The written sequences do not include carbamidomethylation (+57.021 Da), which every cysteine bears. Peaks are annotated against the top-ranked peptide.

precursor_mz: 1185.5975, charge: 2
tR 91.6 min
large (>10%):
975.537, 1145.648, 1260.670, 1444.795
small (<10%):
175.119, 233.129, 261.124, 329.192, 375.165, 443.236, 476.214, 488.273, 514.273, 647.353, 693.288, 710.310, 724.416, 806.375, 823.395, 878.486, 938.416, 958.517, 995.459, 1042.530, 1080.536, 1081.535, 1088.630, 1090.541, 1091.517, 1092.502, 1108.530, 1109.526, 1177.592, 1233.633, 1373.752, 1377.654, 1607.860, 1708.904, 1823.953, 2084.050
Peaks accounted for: 175.119 y1, 329.192 y3, 443.236 y4, 514.273 y5, 724.416 y7, 878.486 y9, 975.537 y10, 1088.630 y11, 1145.648 y12, 1260.670 y13, 1373.752 y14, 1444.795 y15, 1607.860 y16, 1708.904 y17, 958.517 y10-NH3, 1092.502 b9-H2O, 1377.654 b12-H2O, 233.129 int. PY-CO, 261.124 int. PY, 375.165 int. PYN, 476.214 int. TPYN
Top candidate: WTPYNTYAIDGLPPGPIANPGR
Match probability: 99%
Molecular formula: C110H160N28O31
Error: +0.0 ppm
Cleavages seen: 14 of 21
Observed mass: 2369.180 Da
Residues whose order the peaks leave open: W1-N5, P14-G15, P16-I17, P20-G21

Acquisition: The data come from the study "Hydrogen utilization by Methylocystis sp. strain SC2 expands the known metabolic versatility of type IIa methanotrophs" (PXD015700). Sample source (organism): Methylocystis hydrogenophila. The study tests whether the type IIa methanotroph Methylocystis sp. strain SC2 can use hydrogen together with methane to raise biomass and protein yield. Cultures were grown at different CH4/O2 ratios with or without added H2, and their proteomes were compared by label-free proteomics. Sample conditions: strain: SC2; material: cells. The enzyme used for digestion was trypsin. Instrument for these spectra: Q Exactive.